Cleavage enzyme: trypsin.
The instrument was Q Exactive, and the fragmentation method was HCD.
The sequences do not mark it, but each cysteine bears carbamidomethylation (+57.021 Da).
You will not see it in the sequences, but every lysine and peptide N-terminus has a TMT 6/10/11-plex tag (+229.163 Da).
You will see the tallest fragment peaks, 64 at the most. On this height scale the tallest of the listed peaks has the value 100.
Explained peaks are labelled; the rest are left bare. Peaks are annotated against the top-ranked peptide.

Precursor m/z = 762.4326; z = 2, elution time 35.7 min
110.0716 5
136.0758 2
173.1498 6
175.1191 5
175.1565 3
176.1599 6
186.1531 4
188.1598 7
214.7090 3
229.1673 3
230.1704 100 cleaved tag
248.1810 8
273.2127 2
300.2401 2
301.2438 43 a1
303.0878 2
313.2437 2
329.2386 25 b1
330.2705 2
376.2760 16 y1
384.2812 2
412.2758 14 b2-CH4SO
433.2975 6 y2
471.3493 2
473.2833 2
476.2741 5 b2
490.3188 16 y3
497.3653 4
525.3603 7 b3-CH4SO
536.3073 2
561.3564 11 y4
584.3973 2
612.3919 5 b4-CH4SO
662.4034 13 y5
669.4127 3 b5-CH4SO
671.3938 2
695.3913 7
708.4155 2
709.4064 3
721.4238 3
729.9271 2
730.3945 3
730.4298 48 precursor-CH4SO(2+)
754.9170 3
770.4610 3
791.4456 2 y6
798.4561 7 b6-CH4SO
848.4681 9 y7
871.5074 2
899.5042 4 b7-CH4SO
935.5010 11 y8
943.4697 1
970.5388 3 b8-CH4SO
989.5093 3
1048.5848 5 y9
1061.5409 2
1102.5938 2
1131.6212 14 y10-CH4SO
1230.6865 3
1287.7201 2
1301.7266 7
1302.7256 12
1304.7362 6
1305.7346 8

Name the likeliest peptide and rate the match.
* VM[+15.9949]LSGETAGGK: 99%